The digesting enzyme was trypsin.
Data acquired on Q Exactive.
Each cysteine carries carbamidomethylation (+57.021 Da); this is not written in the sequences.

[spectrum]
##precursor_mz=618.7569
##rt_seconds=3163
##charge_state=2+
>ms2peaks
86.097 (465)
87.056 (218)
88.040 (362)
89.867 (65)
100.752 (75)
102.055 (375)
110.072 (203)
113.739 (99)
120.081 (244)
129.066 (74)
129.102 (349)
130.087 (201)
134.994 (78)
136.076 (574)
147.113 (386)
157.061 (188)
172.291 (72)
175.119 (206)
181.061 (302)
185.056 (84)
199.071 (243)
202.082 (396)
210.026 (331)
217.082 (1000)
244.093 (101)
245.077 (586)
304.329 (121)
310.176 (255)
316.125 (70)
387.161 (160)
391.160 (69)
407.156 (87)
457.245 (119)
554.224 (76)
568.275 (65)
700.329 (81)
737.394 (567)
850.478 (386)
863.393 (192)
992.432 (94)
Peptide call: DEEYNEFYK, 0.99
Elemental formula: C56H73N11O21
Calculated monoisotopic mass: 1235.4982 Da
Intensity explained: 56%
Bond coverage: 6 of 8
Neutral mass: 1235.499 Da
Assignments: [(147.113, "y(1) +K"), (310.176, "y(2) +Y"), (457.245, "y(3) +F"), (700.329, "y(5) +NE"), (863.393, "y(6) +Y"), (992.432, "y(7) +E"), (245.077, "b(2) +DE"), (129.102, "y(1)-H2O"), (130.087, "y(1)-NH3"), (568.275, "y(4)-H2O"), (88.040, "a(1)"), (217.082, "a(2)"), (244.093, "int NE"), (391.160, "int NEF"), (407.156, "int EYN"), (554.224, "int YNEF"), (87.056, "imm(N)"), (102.055, "imm(E)"), (120.081, "imm(F)"), (136.076, "imm(Y)")]